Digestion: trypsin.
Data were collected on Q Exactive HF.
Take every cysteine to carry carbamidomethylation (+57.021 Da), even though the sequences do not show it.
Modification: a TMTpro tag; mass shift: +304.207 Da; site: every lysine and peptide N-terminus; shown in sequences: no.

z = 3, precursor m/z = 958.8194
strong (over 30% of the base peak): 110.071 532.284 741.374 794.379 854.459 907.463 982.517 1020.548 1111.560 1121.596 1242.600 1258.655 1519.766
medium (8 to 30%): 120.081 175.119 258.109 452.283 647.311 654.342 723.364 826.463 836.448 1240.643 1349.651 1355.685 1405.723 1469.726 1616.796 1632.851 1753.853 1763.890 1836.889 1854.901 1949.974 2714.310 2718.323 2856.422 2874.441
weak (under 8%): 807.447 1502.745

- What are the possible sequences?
  FSDSLQEMINFHTILFDQTQR
Estimated confidence: confident
Close rivals: -

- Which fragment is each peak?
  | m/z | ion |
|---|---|
| 175.12 | y1 |
| 532.28 | y4 |
| 647.31 | y5 |
| 794.38 | y6 |
| 907.46 | y7 |
| 1020.55 | y8 |
| 1121.60 | y9 |
| 1258.66 | y10 |
| 1405.72 | y11 |
| 1519.77 | y12 |
| 1632.85 | y13 |
| 1763.89 | y14 |
| 452.28 | b1 |
| 654.34 | b3 |
| 741.37 | b4 |
| 854.46 | b5 |
| 982.52 | b6 |
| 1111.56 | b7 |
| 1242.60 | b8 |
| 1355.69 | b9 |
| 1469.73 | b10 |
| 1616.80 | b11 |
| 1753.85 | b12 |
| 1854.90 | b13 |
| 1240.64 | y10-H2O |
| 1502.75 | y12-NH3 |
| 723.36 | b4-H2O |
| 836.45 | b5-H2O |
| 1836.89 | b13-H2O |
| 1949.97 | b14-H2O |
| 826.46 | a5 |
| 2874.44 | p |
| 258.11 | internal QE |
| 110.07 | immonium H |
| 120.08 | immonium F |

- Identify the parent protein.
  Arf-GAP with coiled-coil, ANK repeat and PH domain-containing protein 2 (Acap2, Q5FVC7), residues 83 to 103.